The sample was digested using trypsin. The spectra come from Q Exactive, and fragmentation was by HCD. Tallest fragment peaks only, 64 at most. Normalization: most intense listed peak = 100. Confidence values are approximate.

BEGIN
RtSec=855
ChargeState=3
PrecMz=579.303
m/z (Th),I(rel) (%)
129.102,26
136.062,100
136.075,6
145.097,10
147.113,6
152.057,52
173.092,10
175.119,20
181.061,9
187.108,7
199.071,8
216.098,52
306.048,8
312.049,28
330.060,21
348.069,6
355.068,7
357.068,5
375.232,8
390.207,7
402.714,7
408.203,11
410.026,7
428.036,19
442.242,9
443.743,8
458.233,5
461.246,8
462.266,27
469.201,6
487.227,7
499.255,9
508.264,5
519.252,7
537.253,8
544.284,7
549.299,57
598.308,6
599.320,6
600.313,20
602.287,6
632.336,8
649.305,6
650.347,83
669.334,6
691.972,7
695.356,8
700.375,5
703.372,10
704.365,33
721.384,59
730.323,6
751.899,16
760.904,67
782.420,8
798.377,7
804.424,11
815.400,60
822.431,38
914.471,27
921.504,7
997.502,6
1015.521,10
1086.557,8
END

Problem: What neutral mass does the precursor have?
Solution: (m/z − 1.00728) × 3 = 1734.887 Da.

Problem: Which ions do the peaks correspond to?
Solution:
ion	m/z
y1	175.119
y3	375.232
y4	462.266
y5	549.299
y6	650.347
y7	721.384
y8	822.431
y9	921.504
y13++	704.365
y14++	760.904
b2	216.098
b5	599.320
b6	700.375
b7	815.400
b7++	408.203
b8	914.471
b9	1015.521
b9++	508.264
b10	1086.557
y6-H2O	632.336
y7-H2O	703.372
y8-H2O	804.424
y8-H2O++	402.714
y13-H2O++	695.356
y14-H2O++	751.899
b2-NH3	199.071
b7-NH3	798.377
b9-H2O	997.502
b9-H2O++	499.255
internal-TA-CO	145.097
internal-TA	173.092
internal-NRTD	487.227

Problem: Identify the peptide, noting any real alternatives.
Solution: SQINRTDVTATSSTVR
Certainty: 0.99